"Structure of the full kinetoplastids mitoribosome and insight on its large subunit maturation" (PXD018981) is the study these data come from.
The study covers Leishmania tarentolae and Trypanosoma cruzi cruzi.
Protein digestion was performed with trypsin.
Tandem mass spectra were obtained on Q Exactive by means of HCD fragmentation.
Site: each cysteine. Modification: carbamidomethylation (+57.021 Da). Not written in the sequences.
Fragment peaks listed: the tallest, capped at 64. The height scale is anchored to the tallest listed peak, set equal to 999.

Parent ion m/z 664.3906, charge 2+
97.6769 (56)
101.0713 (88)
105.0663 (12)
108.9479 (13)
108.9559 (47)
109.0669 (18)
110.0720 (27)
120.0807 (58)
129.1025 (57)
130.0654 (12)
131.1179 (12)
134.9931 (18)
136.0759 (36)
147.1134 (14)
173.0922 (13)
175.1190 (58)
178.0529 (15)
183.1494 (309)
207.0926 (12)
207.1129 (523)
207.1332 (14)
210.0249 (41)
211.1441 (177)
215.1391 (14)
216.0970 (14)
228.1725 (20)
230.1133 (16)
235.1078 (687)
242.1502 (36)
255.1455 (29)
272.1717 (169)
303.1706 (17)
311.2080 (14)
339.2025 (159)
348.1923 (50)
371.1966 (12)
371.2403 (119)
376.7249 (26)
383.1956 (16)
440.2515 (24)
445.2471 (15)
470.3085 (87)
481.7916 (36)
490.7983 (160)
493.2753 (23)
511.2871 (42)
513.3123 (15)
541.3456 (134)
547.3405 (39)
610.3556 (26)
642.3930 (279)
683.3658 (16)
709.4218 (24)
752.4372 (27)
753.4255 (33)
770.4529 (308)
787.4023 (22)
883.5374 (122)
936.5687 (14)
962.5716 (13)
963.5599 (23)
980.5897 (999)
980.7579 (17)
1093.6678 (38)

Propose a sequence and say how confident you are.
SFIPLQTAVVPR - high

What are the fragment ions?
- 101.0713: imm(Q)
- 120.0807: imm(F)
- 173.0922: int TA
- 175.1190: y1
- 183.1494: int IP-CO
- 207.1129: a2
- 211.1441: int IP
- 230.1133: int QT
- 235.1078: b2
- 242.1502: int LQ
- 255.1455: y2-NH3
- 272.1717: y2
- 339.2025: int PLQ
- 348.1923: b3
- 371.2403: y3
- 376.7249: y7-H2O²⁺
- 440.2515: int PLQT
- 445.2471: b4
- 470.3085: y4
- 481.7916: y9-H2O²⁺
- 490.7983: y9²⁺
- 511.2871: int PLQTA
- 541.3456: y5
- 547.3405: y10²⁺
- 610.3556: int PLQTAV
- 642.3930: y6
- 752.4372: y7-H2O
- 753.4255: y7-NH3
- 770.4529: y7
- 883.5374: y8
- 962.5716: y9-H2O
- 963.5599: y9-NH3
- 980.5897: y9
- 1093.6678: y10

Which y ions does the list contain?
y1, y2, y3, y4, y5, y6, y7, y8, y9 and y10.